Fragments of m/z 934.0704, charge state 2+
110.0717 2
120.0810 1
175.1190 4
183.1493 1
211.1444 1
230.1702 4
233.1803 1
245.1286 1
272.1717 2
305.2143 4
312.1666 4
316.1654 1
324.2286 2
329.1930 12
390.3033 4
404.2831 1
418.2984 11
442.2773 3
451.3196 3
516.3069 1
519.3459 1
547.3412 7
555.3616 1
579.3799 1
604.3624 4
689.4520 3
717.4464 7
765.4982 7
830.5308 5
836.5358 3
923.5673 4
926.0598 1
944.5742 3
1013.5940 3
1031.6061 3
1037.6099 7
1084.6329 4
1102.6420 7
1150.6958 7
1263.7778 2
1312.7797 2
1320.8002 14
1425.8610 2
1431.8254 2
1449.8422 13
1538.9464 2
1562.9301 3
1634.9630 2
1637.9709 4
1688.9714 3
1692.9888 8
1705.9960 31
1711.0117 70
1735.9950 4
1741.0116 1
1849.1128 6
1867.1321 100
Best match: (tmtpro)-LQ(deam)GLLNSAPLLLPGR, 65%; (tmtpro)-LQ(deam)GILNSAPLLLPGR, 35%
Neutral mass: 1866.126 Da
Fragment annotation, assuming the first: 175.1190 (y1) | 305.2143 (tag ion) | 312.1666 (y3-NH3) | 324.2286 (internal PLL) | 329.1930 (y3) | 390.3033 (a1) | 418.2984 (b1) | 442.2773 (y4) | 519.3459 (a2) | 547.3412 (b2) | 555.3616 (y5) | 604.3624 (b3) | 689.4520 (a4) | 717.4464 (b4) | 765.4982 (y7) | 830.5308 (b5) | 836.5358 (y8) | 923.5673 (y9) | 944.5742 (b6) | 1013.5940 (b7-H2O) | 1031.6061 (b7) | 1037.6099 (y10) | 1084.6329 (b8-H2O) | 1102.6420 (b8) | 1150.6958 (y11) | 1263.7778 (y12) | 1312.7797 (b10) | 1320.8002 (y13) | 1425.8610 (b11) | 1431.8254 (y14-H2O) | 1449.8422 (y14) | 1538.9464 (b12) | 1867.1321 (precursor)

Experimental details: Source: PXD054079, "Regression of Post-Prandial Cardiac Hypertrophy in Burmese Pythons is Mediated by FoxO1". In terms of species, the sample is from Python bivittatus. Conditions of this sample: material: heart ventricle tissue; mixed: pooled feeding timepoints (TMT multiplex). enzyme=trypsin. Run on Q Exactive HF-X. Fragment peaks have been charge-reduced to 1+ wherever their charge could be determined.